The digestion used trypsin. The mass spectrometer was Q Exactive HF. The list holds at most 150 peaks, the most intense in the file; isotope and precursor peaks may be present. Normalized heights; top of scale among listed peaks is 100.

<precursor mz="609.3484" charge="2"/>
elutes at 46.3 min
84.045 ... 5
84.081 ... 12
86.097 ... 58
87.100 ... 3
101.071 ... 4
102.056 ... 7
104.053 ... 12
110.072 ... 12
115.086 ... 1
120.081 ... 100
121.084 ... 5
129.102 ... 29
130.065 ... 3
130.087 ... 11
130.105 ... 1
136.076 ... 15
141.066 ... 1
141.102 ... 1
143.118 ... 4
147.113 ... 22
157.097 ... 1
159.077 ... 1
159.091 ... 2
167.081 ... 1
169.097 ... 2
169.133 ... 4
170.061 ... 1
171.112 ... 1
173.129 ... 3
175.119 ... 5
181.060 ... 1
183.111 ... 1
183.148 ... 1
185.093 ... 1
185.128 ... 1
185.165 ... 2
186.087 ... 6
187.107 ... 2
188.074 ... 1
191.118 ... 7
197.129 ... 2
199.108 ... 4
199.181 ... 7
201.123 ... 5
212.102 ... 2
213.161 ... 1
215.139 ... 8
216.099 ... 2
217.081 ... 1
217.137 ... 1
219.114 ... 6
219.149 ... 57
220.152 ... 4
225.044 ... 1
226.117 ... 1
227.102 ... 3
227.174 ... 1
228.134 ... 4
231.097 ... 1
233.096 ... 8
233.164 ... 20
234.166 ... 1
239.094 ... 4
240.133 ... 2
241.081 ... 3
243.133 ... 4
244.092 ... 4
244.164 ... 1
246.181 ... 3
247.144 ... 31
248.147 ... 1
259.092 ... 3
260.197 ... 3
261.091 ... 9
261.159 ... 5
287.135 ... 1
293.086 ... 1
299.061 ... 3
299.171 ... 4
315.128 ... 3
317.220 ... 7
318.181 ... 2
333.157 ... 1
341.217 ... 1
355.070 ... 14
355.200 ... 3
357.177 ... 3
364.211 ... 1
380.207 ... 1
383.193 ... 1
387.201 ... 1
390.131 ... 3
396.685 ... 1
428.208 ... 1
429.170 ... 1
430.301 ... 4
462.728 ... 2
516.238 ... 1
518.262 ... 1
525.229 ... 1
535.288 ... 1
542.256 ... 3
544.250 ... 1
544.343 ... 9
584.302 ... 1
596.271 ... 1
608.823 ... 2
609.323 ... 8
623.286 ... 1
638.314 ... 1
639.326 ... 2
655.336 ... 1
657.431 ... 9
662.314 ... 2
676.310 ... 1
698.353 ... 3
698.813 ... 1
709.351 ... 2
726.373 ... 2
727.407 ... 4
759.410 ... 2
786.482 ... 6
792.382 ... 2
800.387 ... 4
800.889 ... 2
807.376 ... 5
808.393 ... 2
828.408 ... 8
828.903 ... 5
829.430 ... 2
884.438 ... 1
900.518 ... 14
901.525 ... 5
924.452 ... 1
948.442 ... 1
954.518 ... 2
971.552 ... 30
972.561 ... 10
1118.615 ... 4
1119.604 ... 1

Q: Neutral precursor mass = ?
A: Applying (m/z − 1.00728) × 2 yields 1216.682 Da.

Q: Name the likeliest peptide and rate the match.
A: VFANEINIAVK, 99%

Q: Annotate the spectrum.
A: Imm-E-18 = 84.045, Imm-K-17 = 84.081, Imm-L/I = 86.097, Imm-L/I 13C = 87.100, Imm-E = 102.056, Imm-F = 120.081, Imm-F 13C = 121.084, y1-18 = 129.102, y1-17 = 130.087, y1-18 13C = 130.105, int. AV-28 = 143.118, y1 = 147.113, int. AV = 171.112, int. IA = 185.128, int. AN = 186.087, int. FA-28 = 191.118, int. EI-28 = 215.139, int. NE-28 = 216.099, int. FA = 219.114, a2 = 219.149, a2 13C = 220.152, int. IN = 228.134, int. EI = 243.133, int. NE = 244.092, y2 = 246.181, b2 = 247.144, b2 13C = 248.147, int. NIA = 299.171, int. ANE = 315.128, y3 = 317.220, b3 = 318.181, int. FAN = 333.157, int. INI = 341.217, int. NEI = 357.177, y4 = 430.301, b5-17 = 544.250, y5 = 544.343, y6 = 657.431, y7 = 786.482, b8-17 = 884.438, y8 = 900.518, y8 13C = 901.525, b9-18 = 954.518, y9 = 971.552, y9 13C = 972.561, y10 = 1118.615

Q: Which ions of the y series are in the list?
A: y1, y2, y3, y4, y5, y6, y7, y8, y9 and y10.

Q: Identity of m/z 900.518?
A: The peak at m/z 900.518 is assigned to y8, which represents the last 8 residues (NEINIAVK), charge 1+.